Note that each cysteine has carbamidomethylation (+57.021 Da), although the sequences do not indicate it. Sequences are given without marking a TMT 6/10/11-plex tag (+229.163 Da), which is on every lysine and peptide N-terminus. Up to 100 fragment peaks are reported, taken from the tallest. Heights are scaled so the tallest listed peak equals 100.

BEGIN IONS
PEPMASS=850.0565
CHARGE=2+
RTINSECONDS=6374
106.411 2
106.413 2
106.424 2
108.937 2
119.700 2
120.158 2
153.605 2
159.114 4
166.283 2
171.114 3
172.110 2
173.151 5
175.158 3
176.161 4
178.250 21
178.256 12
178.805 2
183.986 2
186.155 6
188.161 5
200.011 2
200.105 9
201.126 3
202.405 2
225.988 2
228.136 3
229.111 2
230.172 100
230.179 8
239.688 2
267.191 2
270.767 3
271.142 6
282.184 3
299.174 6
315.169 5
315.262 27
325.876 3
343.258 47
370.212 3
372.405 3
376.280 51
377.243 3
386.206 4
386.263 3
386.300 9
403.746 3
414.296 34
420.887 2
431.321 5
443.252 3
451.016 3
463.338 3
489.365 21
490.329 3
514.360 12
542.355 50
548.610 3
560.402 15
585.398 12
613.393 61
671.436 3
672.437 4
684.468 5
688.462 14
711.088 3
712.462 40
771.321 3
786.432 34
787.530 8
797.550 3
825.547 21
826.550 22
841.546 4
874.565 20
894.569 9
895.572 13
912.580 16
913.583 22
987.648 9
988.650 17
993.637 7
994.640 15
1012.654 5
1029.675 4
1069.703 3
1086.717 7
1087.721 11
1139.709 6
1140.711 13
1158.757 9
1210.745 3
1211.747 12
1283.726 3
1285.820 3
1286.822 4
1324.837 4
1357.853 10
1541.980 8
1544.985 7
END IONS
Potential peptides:
  LAQAVLSVQAIK	firm, 99%
Modified residues: only the fixed ones | Error: +10.3 ppm | Backbone bonds with an ion: 11 of 11 | Protein match: Chorismate synthase (aroC, B8FQ92) | Observed mass: 1698.098 Da | Order not fixed by the main ion series: none
Peak annotations:
| m/z | ion |
|---|---|
| 230.172 | intact tag |
| 613.393 | b4+ |
| 376.280 | y1+ |
| 542.355 | b3+ |
| 343.258 | b1+ |
| 712.462 | b5+ |
| 414.296 | b2+ |
| 315.262 | a1+ |
| 826.550 | b6+ isotope |
| 489.365 | y2+ |
| 825.547 | b6+ |
| 874.565 | y6+ |
| 912.580 | b7+ |
| 560.402 | y3+ |
| 688.462 | y4+ |
| 514.360 | a3+ |
| 585.398 | a4+ |
| 200.105 | int(AQ) |
| 894.569 | b7-H2O+ |
| 987.648 | y7+ |
| 386.300 | a2+ |
| 787.530 | y5+ |
| 993.637 | b8-H2O+ |
| 1086.717 | y8+ |
| 299.174 | int(QAV) |
| 1139.709 | b9+ |
| 271.142 | int(AQA) |
| 315.169 | int(SVQ) |
| 684.468 | a5+ |
| 386.206 | int(SVQA) |
| 841.546 | prec-NH3++ |
| 1286.822 | y10+ isotope |
| 370.212 | int(AQAV) |
| 797.550 | a6+ |
| 228.136 | int(VQ) |
| 201.126 | int(LS) |
| 1210.745 | b10+ |
| 1285.820 | y10+ |
| 171.114 | int(AV) |
| 671.436 | y4-NH3+ |
| 172.110 | int(AQ-CO) |

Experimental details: Sample species: Desulfitobacterium hafniense DCB-2. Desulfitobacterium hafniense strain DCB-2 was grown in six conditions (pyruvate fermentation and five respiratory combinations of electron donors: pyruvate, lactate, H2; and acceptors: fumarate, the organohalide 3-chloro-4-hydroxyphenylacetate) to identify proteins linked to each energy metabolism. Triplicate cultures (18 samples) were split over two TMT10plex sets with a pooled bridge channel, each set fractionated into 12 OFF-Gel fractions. Recorded for this sample: strain: DCB-2; material: cells; extract: OFF-Gel peptide fraction; fraction: 12. The enzyme used for digestion was trypsin. Instrument: Orbitrap Fusion Lumos, HCD.